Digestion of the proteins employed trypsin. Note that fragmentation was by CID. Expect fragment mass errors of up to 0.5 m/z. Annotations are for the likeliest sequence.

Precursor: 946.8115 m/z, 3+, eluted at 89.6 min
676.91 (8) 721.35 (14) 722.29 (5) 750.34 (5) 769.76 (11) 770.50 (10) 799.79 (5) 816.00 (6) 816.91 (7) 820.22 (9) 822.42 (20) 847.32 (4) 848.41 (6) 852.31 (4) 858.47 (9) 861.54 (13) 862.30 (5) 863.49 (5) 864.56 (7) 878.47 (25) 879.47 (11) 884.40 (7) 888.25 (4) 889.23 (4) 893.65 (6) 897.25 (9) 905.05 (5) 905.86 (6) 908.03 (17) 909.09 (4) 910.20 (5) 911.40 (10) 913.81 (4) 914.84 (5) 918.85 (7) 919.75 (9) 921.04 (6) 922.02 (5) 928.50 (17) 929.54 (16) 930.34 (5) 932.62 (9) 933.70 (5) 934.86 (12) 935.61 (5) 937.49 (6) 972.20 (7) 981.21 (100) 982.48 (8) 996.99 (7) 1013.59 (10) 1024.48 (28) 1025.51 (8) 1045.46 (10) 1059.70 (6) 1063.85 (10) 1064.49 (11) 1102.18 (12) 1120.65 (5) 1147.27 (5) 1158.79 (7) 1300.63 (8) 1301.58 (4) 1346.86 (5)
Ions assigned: {"721.35": "y(6)", "820.22": "y(7)", "1024.48": "y(9)", "676.91": "y(13) 2+", "769.76": "y(14) 2+", "932.62": "y(17) 2+", "981.21": "y(18) 2+", "1045.46": "y(19) 2+", "1102.18": "y(20) 2+", "750.34": "b(6)", "878.47": "b(7)", "1300.63": "b(11)", "858.47": "b(15) 2+", "908.03": "b(16) 2+", "722.29": "y(6) isotope", "879.47": "b(7) isotope", "1025.51": "y(9) isotope", "1301.58": "b(11) isotope"}
Rank 1: IFYVLNQPPEVWN[+0.9840]GGVGFVSQDMIK
Reliability: 0.85
Modified residues: deamidation on N13
Elemental formula: C133H196N30O37S
Theoretical neutral mass: 2837.4098 Da
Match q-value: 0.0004
Precursor neutral mass: 2837.413 Da